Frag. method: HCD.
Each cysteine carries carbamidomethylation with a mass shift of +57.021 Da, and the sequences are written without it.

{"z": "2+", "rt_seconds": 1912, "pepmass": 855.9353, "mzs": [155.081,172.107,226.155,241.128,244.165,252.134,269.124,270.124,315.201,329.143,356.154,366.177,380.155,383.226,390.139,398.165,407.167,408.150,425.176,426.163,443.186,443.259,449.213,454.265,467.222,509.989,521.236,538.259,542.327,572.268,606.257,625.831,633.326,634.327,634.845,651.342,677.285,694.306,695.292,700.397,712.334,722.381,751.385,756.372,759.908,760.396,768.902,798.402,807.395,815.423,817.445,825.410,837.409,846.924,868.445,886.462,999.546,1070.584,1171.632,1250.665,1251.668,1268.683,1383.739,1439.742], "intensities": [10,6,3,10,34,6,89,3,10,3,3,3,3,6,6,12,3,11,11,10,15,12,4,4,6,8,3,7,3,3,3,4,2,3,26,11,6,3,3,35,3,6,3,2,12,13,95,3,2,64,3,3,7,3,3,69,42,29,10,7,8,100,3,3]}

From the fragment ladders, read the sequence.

Precursor: m/z 855.9353; charge: 2+; neutral mass: 1709.856 Da.

Reading from the C-terminal end, the y series starts at water plus a proton (19.018):
y2 244.165: +225.147 = a gap that fits K + P (order open)
y3 315.201: +71.036 = A
y4 443.259: +128.058 = Q
y5 542.327: +99.068 = V
y7 700.397: +158.070 = a gap that fits A + S, or G + T (order open)
y8 815.423: +115.026 = a gap consistent with D
y9 886.462: +71.039 = A
y10 999.546: +113.084 = L/I
y11 1070.584: +71.038 = A
y12 1171.632: +101.048 = T
y13 1268.683: +97.051 = P
y15 1439.742: +171.059 = a gap that fits G + N (order open)
End of the y ladder to MH+: 271.12 = a gap that fits D + R (order open)

The b ladder begins at 1.007 (a proton) and is read from the N-terminus:
b? 329.143: +328.136 = an unassigned stretch
b? 443.186: +114.043 = N
b? 825.410: +382.224 = an unassigned stretch

Across the two ladders, b 329.143 to the complement of y 1439.742: 57.01 = G

Combined: {271.12}GNPTALA{115.026}{158.070}VQA{225.147}. These steps give only the mass of each gap. Mass does not tell L from I, so L stands for either.

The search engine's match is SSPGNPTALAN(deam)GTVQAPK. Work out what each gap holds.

271.12 Da is SSP, whose residues add up to 271.117.
115.026 Da is N(deam), whose residues add up to 115.027.
158.070 Da is GT, whose residues add up to 158.069.
225.147 Da is PK, whose residues add up to 225.148.
The peptide's calculated mass is 1709.858 Da.

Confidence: 99%
Peak identities: 155.081 int(PG) | 226.155 y2-18 | 244.165 y2 | 269.124 int(PGN) | 315.201 y3 | 329.143 b4 | 356.154 int(SPGN) | 366.177 int(PGNP) | 383.226 int(PTAL) | 425.176 b5-18 | 426.163 b5-17 | 443.186 b5 | 443.259 y4 | 454.265 int(PTALA) | 467.222 int(PGNPT) | 538.259 int(PGNPTA) | 542.327 y5 | 634.845 y13^2+ | 695.292 b8-17 | 700.397 y7 | 760.396 y16-17^2+ | 768.902 y16^2+ | 798.402 y8-17 | 807.395 b9-18 | 815.423 y8 | 825.410 b9 | 846.924 precursor-18^2+ | 868.445 y9-18 | 886.462 y9 | 999.546 y10 | 1070.584 y11 | 1171.632 y12 | 1250.665 y13-18 | 1251.668 y13-17 | 1268.683 y13 | 1439.742 y15